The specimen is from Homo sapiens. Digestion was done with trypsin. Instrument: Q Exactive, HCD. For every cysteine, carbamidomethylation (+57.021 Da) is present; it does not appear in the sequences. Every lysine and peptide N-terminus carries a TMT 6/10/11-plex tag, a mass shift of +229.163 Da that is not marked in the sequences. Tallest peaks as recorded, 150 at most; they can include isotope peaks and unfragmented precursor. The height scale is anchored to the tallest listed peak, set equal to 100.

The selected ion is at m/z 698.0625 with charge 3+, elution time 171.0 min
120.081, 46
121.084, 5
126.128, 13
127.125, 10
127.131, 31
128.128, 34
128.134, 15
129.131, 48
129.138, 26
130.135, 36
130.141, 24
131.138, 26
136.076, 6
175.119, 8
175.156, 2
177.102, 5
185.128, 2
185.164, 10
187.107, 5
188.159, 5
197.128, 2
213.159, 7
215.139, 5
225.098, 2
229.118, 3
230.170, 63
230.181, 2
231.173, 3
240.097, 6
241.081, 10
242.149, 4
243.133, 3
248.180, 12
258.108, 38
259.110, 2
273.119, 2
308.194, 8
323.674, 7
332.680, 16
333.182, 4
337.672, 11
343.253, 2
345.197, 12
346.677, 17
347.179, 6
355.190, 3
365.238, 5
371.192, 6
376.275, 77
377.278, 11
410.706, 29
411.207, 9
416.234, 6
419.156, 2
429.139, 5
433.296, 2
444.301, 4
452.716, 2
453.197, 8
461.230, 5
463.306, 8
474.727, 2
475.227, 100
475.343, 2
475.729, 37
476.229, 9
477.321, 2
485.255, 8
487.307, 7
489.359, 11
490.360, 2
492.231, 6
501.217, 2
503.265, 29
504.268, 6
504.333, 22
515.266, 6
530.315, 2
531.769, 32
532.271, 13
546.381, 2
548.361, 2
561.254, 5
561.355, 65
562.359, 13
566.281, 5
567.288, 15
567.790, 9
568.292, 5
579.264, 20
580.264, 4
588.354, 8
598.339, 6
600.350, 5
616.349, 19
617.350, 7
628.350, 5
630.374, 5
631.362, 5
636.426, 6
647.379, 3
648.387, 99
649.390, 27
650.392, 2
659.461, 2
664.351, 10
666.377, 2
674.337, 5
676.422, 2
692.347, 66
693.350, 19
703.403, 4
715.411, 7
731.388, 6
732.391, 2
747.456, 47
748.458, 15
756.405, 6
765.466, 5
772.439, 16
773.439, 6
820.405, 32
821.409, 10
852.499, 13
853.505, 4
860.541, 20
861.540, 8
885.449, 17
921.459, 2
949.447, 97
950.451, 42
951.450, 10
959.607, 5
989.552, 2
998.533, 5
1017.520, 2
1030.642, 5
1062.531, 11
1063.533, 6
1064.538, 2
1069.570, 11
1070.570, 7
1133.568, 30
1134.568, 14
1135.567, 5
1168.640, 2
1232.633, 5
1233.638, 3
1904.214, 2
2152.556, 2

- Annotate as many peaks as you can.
  376.275 [y1 +K] | 504.333 [y2 +Q] | 561.355 [y3 +G] | 648.387 [y4 +S] | 747.456 [y5 +V] | 860.541 [y6 +L] | 959.607 [y7 +V] | 1030.642 [y8 +A] | 345.197 [b1 +D] | 492.231 [b2 +M[Oxidation]] | 579.264 [b3 +S] | 692.347 [b4 +I] | 820.405 [b5 +Q] | 949.447 [b6 +E] | 1062.531 [b7 +L] | 1133.568 [b8 +A] | 1232.633 [b9 +V] | 487.307 [y2-NH3] | 630.374 [y4-H2O] | 631.362 [y4-NH3] | 515.266 [b3-CH4SO] | 561.254 [b3-H2O] | 628.350 [b4-CH4SO] | 674.337 [b4-H2O] | 756.405 [b5-CH4SO] | 885.449 [b6-CH4SO] | 998.533 [b7-CH4SO] | 1069.570 [b8-CH4SO] | 1168.640 [b9-CH4SO] | 664.351 [a4] | 921.459 [a6] | 185.128 [internal LA] | 185.164 [internal VL-CO] | 187.107 [internal VS] | 213.159 [internal VL] | 215.139 [internal EL-CO] | 240.097 [internal QE-H2O] | 242.149 [internal IQ] | 243.133 [internal EL] | 258.108 [internal QE] | 273.119 [internal SGQ] | 371.192 [internal IQE] | 230.170 [whole tag] | 126.128 [reporter ion] | 127.125 [reporter ion] | 127.131 [reporter ion] | 128.128 [reporter ion] | 128.134 [reporter ion] | 129.131 [reporter ion] | 129.138 [reporter ion] | 130.135 [reporter ion] | 130.141 [reporter ion] | 131.138 [reporter ion] | 231.173 [whole tag isotope] | 259.110 [internal QE isotope] | 377.278 [y1 isotope] | 562.359 [y3 isotope] | 580.264 [b3 isotope] | 649.390 [y4 isotope] | 650.392 [y4 2nd isotope] | 693.350 [b4 isotope] | 748.458 [y5 isotope] | 821.409 [b5 isotope] | 861.540 [y6 isotope] | 950.451 [b6 isotope] | 951.450 [b6 2nd isotope] | 1063.533 [b7 isotope] | 1064.538 [b7 2nd isotope] | 1070.570 [b8-CH4SO isotope] | 1134.568 [b8 isotope] | 1135.567 [b8 2nd isotope] | 1233.638 [b9 isotope]

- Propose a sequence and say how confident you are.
  DM[Oxidation]SIQELAVLVSGQK
Estimated confidence: 99%

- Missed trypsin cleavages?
  Missed sites: 0.

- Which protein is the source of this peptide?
  Periplakin (PPL, O60437), residues 1742 to 1756.

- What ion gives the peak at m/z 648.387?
  Assignment for m/z 648.387: y4, i.e. the last 4 residues (SGQK), charge 1+.

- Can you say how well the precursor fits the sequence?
  Taking 698.0623 as the calculated m/z, the error equals +0.3 ppm.